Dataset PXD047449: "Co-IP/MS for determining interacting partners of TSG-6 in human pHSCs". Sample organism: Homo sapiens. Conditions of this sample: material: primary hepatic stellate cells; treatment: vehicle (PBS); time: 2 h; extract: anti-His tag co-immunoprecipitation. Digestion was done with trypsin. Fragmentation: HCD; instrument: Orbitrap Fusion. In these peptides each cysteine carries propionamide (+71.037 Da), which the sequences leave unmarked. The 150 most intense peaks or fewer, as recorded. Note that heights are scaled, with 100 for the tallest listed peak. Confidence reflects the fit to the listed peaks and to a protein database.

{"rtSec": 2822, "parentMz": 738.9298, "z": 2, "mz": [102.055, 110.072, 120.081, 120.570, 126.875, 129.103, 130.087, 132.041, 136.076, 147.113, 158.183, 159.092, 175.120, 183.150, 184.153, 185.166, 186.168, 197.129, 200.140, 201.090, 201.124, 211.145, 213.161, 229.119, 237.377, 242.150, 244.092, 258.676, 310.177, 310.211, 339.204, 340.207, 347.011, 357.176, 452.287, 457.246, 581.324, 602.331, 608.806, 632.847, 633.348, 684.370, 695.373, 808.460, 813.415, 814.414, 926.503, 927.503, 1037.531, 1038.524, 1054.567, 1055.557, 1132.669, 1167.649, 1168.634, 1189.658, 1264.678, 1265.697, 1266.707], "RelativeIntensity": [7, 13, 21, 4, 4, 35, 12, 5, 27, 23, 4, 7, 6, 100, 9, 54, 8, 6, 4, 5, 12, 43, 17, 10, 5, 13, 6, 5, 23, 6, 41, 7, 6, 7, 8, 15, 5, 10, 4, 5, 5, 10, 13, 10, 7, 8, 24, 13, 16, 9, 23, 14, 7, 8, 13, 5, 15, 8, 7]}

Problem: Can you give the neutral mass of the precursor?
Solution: Neutral mass: 1475.845 Da; formula: (m/z − 1.00728) × 2.

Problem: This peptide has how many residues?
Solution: It contains 12 residues.

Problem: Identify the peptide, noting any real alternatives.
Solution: VLPLQLENIFYK
P(correct): 0.99

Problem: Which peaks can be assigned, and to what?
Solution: imm E (102.055); imm F (120.081); y1-H2O (129.103); y1-NH3 (130.087); imm Y (136.076); y1 (147.113); int(LP-CO) (183.150); int(LP-CO) isotope (184.153); a2 (185.166); a2 isotope (186.168); int(LP) (211.145); b2 (213.161); int(LQ) (242.150); int(EN) (244.092); y2 (310.177); b3 (310.211); int(PLQ) (339.204); int(PLQ) isotope (340.207); int(LEN) (357.176); int(LPLQ) (452.287); y3 (457.246); y10++ (632.847); y10++ isotope (633.348); y5 (684.370); int(PLQLEN) (695.373); y6 (813.415); y7 (926.503); y7 isotope (927.503); y8-NH3 (1037.531); y8 (1054.567); y9 (1167.649); y10 (1264.678)

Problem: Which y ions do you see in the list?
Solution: y1, y2, y3, y5, y6, y7, y8, y9 and y10.

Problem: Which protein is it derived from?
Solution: Dystonin (DST, Q03001), residues 3273 to 3284.

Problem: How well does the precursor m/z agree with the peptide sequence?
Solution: We calculate m/z 738.9267, so the error is +4.2 ppm.

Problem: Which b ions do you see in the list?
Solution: b2 and b3.